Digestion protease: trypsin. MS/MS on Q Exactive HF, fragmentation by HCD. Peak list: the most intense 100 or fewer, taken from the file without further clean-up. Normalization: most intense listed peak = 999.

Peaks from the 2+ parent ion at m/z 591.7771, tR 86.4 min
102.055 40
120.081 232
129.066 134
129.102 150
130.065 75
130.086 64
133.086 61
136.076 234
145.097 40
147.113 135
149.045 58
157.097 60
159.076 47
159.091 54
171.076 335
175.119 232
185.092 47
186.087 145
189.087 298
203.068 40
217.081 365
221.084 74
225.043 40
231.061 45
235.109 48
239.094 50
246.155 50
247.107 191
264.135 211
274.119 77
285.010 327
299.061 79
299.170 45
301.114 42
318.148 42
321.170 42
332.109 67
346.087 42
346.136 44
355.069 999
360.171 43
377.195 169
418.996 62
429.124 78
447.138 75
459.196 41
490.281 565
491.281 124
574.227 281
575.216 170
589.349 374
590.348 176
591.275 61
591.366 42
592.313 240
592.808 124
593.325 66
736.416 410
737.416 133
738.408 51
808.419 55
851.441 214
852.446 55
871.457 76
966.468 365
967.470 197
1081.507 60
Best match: TDDDFVIMAR, 99%
Modifications: none | Molecular formula: C50H79N13O18S | Theoretical neutral mass: 1181.5387 Da | Matched intensity: 46% | Backbone bonds with an ion: 9 of 9 | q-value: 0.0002 | Neutral mass: 1181.540 Da
Peak annotations:
120.081	Imm-F
175.119	y1
189.087	a2
203.068	internal-DD-CO
217.081	b2
231.061	internal-DD
246.155	y2
332.109	b3
346.087	internal-DDD
360.171	y3-NH3
377.195	y3
429.124	b4-H2O
447.138	b4
490.281	y4
491.281	y4 isotope
589.349	y5
590.348	y5 isotope
736.416	y6
737.416	y6 isotope
851.441	y7
852.446	y7 isotope
966.468	y8
967.470	y8 isotope
1081.507	y9